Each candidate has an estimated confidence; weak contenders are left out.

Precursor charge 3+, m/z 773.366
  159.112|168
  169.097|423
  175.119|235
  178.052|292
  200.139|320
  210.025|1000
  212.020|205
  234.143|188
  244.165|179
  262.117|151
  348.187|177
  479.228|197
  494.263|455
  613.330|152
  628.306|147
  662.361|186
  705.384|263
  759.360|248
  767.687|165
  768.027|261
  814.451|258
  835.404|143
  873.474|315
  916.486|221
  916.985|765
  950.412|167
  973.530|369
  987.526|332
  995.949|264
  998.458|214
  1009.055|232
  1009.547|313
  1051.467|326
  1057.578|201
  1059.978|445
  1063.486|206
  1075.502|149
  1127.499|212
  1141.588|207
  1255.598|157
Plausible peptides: {"AKQDM[+31.9898]AC[+57.0215]LLKEYQEVMNSK": "85%"}
Mods: dioxidation on M5 and carbamidomethylation on C7
Matched intensity: 33%
Backbone bonds with an ion: 10 of 18
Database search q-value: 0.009
Identified fragments:
  234.143 y2 +SK
  348.187 y3 +N
  479.228 y4 +M
  835.404 y7 +QEV
  998.458 y8 +Y
  1127.499 y9 +E
  1255.598 y10 +K
  628.306 y10++
  995.949 y16++
  1059.978 y17++ +Q
  200.139 b2 +AK
  950.412 b8
  1063.486 b9 +L
  1051.467 y17-NH3++
  767.687 p-NH3+++
  768.027 p-NH3+++ isotope

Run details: The study covers Homo sapiens and Mus musculus. The digestion used trypsin. Acquisition instrument: Q Exactive.